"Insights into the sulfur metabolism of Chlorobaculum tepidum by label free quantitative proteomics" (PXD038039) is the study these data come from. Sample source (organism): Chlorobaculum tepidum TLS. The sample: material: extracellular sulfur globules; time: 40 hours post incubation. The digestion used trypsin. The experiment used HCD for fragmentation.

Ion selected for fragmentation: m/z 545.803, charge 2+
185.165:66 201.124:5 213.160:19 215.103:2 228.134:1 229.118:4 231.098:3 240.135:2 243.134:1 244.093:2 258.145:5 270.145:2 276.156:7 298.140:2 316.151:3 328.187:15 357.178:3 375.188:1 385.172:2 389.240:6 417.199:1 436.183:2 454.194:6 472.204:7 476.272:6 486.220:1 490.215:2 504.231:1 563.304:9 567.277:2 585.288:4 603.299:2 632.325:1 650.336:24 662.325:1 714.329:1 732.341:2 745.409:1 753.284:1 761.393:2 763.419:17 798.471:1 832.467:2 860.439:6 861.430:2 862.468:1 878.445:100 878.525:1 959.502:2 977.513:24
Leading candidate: IVDLSSSIEK (confidence 99%)
Elemental formula: C47H83N11O18 | Calculated mass: 1089.5918 Da | Share of listed intensity explained: 85% | Bonds covered: 8 of 9 | Protein match: PAS domain-containing protein (CT2071, Q8KAT4) | Taxon: Chlorobaculum tepidum | Order not fixed by the main ion series: E9-K10
Matched peaks: {"276.156": "y2", "389.240": "y3", "476.272": "y4", "563.304": "y5", "650.336": "y6", "763.419": "y7", "878.445": "y8", "977.513": "y9", "213.160": "b2", "328.187": "b3", "258.145": "y2-H2O", "632.325": "y6-H2O", "745.409": "y7-H2O", "860.439": "y8-H2O", "959.502": "y9-H2O", "185.165": "a2", "201.124": "internal-LS", "215.103": "internal-VD", "229.118": "internal-DL", "243.134": "internal-IE", "298.140": "internal-DLS-H2O", "316.151": "internal-DLS", "375.188": "internal-LSSS", "417.199": "internal-SSIE"}